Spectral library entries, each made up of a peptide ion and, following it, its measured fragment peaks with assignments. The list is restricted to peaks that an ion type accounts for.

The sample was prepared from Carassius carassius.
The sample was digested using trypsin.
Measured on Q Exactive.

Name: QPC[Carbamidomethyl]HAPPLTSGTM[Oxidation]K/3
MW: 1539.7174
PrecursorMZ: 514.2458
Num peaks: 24
359.193 8 internal LTSG
369.136 5 internal C[Carbamidomethyl]HA
388.219 5 y4-CH4SO
452.218 10 y4
506.180 23 b4-NH3
539.247 25 y5
576.234 50 b5-H2O
576.302 27 y6-CH4SO
577.221 100 b5-NH3
622.290 6 y6-H2O
624.304 5 b12(2+)
640.298 44 y6
673.287 31 b6-H2O
674.272 41 b6-NH3
689.383 11 y7-CH4SO
691.295 9 b6
753.384 11 y7
770.337 5 b7-H2O
786.441 19 y8-CH4SO
832.417 6 y8-H2O
850.436 31 y8
884.413 7 b8-NH3
929.480 8 y9-H2O
947.485 45 y9
Match confidence: 99%

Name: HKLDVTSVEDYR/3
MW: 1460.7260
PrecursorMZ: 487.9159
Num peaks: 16
159.113 7 internal SV-CO
175.119 11 y1
187.107 5 internal SV
266.162 3 b2
321.154 4 y2-NH3
338.182 100 y2
338.693 5 b6-H2O(2+)
382.211 4 b7-H2O(2+)
453.208 15 y3
494.271 9 b4
564.234 6 y4-H2O
575.326 5 b5-H2O
582.250 67 y4
593.336 5 b5
681.318 37 y5
768.351 65 y6
Match confidence: 99%

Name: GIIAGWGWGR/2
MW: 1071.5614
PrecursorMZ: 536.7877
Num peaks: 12
157.134 2 internal IA-CO
171.113 6 b2
175.119 2 y1
185.128 2 internal IA
242.149 2 internal IAG
244.108 2 internal GW
284.196 10 b3
475.239 18 y4
661.312 13 y5
718.341 80 y6
789.377 100 y7
902.456 18 y8
Match confidence: 99%